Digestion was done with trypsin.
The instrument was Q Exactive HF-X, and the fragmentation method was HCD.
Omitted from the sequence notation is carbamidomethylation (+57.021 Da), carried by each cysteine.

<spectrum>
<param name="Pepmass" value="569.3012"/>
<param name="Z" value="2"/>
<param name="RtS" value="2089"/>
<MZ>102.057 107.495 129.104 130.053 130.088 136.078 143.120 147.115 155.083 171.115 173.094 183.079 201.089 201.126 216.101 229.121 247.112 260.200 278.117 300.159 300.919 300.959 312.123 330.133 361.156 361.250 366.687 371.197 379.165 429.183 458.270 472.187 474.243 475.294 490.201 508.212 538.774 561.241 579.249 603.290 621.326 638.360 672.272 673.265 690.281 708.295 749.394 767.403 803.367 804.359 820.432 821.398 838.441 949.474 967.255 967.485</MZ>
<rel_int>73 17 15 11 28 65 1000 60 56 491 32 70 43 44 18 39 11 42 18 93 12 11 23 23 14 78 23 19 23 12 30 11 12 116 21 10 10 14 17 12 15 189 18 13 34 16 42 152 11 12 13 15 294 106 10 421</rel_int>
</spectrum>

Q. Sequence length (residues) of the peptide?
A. Residue count: 10.

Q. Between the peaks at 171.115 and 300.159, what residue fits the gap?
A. Observed difference: 129.044. Matching residue: glutamate (E). Residue mass: 129.043.

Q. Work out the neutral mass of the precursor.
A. The calculation (m/z − 1.00728) × 2 returns 1136.588 Da.

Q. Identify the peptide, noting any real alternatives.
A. AVEAEYNTLK - very high, 99%

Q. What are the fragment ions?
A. 147.115 -> y1, 260.200 -> y2, 361.250 -> y3, 475.294 -> y4, 638.360 -> y5, 767.403 -> y6, 838.441 -> y7, 967.485 -> y8, 171.115 -> b2, 300.159 -> b3, 371.197 -> b4, 129.104 -> y1-H2O, 130.088 -> y1-NH3, 458.270 -> y4-NH3, 749.394 -> y6-H2O, 820.432 -> y7-H2O, 949.474 -> y8-H2O, 143.120 -> a2, 173.094 -> internal EA-CO, 183.079 -> internal EA-H2O, 201.089 -> internal EA, 201.126 -> internal VE-CO, 216.101 -> internal NT, 229.121 -> internal VE, 278.117 -> internal YN, 312.123 -> internal EAE-H2O, 330.133 -> internal EAE, 361.156 -> internal YNT-H2O, 379.165 -> internal YNT, 508.212 -> internal EYNT, 102.057 -> immonium E, 136.078 -> immonium Y

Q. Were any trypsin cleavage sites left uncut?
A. Missed cleavages: none.

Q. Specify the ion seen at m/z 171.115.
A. m/z 171.115 is assigned as b2, that is, the first 2 residues (AV), charge 1+.

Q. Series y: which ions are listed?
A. y1, y2, y3, y4, y5, y6, y7 and y8.